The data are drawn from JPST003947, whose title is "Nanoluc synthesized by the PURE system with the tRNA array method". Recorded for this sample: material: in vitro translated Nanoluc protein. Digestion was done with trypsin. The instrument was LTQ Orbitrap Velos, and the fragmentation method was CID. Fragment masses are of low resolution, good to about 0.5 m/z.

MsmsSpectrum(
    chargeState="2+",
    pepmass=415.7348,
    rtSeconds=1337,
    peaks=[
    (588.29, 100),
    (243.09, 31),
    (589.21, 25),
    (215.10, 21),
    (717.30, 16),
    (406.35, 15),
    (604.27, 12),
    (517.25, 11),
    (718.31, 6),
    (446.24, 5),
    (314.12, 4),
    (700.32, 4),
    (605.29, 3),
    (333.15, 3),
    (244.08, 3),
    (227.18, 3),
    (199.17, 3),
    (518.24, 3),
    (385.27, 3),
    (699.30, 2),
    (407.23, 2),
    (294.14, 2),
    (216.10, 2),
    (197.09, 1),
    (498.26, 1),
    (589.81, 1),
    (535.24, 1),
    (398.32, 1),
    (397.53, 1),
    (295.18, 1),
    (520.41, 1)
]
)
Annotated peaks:
m/z 333.15: y3
m/z 446.24: y4
m/z 517.25: y5
m/z 588.29: y6
m/z 717.30: y7
m/z 243.09: b2
m/z 314.12: b3
m/z 385.27: b4
m/z 498.26: b5
m/z 699.30: y7-H2O
m/z 700.32: y7-NH3
m/z 215.10: a2
m/z 406.35: prec-H2O^2
m/z 518.24: y5+i
m/z 589.21: y6+i
m/z 718.31: y7+i
Match: IEAALADK
Estimated probability: 0.99
PTMs: none; Bonds covered: 5 of 7; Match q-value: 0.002; Precursor neutral mass: 829.455 Da; Residues the ladder does not order: A6-K8